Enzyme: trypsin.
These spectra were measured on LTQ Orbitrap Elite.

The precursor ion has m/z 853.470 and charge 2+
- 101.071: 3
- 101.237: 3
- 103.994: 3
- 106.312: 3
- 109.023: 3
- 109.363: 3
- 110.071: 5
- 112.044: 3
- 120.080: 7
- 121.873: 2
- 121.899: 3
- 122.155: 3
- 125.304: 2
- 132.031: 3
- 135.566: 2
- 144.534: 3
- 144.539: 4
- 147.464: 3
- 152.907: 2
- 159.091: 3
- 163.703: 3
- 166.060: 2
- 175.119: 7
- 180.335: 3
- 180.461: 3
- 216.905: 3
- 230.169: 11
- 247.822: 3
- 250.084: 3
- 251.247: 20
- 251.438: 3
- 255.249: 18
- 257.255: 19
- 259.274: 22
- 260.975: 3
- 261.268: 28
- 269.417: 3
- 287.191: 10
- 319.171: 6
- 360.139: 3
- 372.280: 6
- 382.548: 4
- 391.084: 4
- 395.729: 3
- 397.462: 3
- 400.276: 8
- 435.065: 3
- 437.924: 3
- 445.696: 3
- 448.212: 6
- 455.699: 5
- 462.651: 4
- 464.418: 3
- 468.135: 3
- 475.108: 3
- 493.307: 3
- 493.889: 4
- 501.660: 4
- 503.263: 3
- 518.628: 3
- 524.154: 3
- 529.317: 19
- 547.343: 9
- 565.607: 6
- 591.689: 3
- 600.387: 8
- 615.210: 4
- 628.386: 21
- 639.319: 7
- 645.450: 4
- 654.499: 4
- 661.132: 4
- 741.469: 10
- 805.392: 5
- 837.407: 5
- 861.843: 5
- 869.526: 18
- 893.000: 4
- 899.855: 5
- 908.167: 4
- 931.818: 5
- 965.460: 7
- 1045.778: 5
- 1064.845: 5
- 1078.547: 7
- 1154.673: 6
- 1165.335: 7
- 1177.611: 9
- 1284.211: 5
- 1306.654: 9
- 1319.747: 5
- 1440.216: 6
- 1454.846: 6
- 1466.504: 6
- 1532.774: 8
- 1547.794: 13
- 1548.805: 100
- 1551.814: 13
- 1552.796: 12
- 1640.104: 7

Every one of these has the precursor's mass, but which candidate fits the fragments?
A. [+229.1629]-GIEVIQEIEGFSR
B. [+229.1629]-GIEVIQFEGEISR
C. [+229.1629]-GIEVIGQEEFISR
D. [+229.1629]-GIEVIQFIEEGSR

D
In terms of matched b and y ions, the counts are 12 for A, 12 for B, 10 for C and 14 for D.

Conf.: confident
Peak assignments: {"imm(Q)": 101.07, "imm(F)": 120.08, "y1": 175.12, "intact tag": 230.17, "b1": 287.19, "y3": 319.17, "a2": 372.28, "b2": 400.28, "y4": 448.21, "b3": 529.32, "a4": 600.39, "b4": 628.39, "b5": 741.47, "y7": 837.41, "b6": 869.53, "y8": 965.46, "y9": 1078.55, "y10": 1177.61, "y11": 1306.65}